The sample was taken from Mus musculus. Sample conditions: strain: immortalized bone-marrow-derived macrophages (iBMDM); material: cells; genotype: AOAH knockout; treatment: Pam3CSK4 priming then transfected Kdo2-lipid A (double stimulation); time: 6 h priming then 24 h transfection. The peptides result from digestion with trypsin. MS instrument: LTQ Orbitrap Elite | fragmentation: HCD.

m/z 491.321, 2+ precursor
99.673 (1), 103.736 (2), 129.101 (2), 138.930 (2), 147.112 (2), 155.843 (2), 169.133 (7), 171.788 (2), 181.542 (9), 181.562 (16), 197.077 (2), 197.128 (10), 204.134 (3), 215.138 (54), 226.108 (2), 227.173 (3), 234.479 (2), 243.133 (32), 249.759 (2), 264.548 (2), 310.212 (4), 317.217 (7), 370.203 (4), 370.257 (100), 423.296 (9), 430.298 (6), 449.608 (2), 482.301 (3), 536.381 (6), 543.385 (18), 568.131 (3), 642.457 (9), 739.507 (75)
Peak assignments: 147.112: y1+ | 204.134: y2+ | 317.217: y3+ | 430.298: y4+ | 543.385: y5+ | 642.457: y6+ | 739.507: y7+ | 370.257: y7++ | 243.133: b2+ | 129.101: y1-H2O+ | 215.138: a2+ | 169.133: int. PV-CO | 197.128: int. PV | 227.173: int. LL | 310.212: int. PVL | 423.296: int. PVLL | 536.381: int. PVLLL
Proposed peptide: LEPVLLLGK (99%)
Modifications: none; Molecular formula: C47H84N10O12; Calculated monoisotopic mass: 980.6270 Da; Source protein: Small ribosomal subunit protein uS9 (Rps16, P14131); Protein's organism: Mus musculus; Measured neutral mass: 980.627 Da; Specificity: one end was not made by the enzyme; Order taken from the database: L1-E2